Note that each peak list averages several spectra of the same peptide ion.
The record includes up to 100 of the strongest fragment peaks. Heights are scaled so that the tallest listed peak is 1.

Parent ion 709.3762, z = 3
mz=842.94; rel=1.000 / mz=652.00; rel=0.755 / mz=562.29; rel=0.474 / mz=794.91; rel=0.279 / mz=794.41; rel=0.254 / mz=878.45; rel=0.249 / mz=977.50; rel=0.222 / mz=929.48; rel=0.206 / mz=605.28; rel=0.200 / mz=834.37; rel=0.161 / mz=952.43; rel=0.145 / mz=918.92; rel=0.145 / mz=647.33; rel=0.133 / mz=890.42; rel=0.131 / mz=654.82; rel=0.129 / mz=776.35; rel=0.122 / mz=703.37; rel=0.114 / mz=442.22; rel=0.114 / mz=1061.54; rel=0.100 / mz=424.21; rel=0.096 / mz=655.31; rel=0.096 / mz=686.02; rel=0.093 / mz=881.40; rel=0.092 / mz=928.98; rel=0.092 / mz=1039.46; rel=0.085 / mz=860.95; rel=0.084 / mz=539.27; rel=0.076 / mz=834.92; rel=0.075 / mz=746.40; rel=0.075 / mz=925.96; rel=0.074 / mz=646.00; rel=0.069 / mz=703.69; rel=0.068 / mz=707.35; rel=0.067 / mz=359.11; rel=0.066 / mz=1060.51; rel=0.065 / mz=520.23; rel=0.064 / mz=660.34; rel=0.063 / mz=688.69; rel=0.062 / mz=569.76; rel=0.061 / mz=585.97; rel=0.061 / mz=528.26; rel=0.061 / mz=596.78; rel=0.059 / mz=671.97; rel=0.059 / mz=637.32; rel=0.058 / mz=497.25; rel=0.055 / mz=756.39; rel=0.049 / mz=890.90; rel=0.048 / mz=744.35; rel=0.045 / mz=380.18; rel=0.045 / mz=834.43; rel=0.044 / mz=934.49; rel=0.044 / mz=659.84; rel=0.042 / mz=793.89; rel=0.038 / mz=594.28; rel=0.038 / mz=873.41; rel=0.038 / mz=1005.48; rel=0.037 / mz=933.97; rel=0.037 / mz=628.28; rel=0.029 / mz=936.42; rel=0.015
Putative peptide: ATPTAPPATPLRPWGPNEPR
P(correct): 90%
Molecular formula: C96H148N28O27; Matched intensity: 47%; Organism: Zea mays; Order taken from the database: A1-T2, P7-T9, P10-R20
Peak annotations: b5-H2O (424.21); b5 (442.22); internal RPWG (497.25); b6 (539.27); y18^3+ (652.00); y11^2+ (659.84); y11^2+ isotope (660.34); p-H2O^3+ (703.37); p-NH3^3+ (703.69); y14^2+ (794.41); y14^2+ isotope (794.91); y15^2+ (842.94); y16^2+ (878.45); y17^2+ (928.98); y18^2+ (977.50)

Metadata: Source organism: Zea mays. Method used for fragmentation: CID.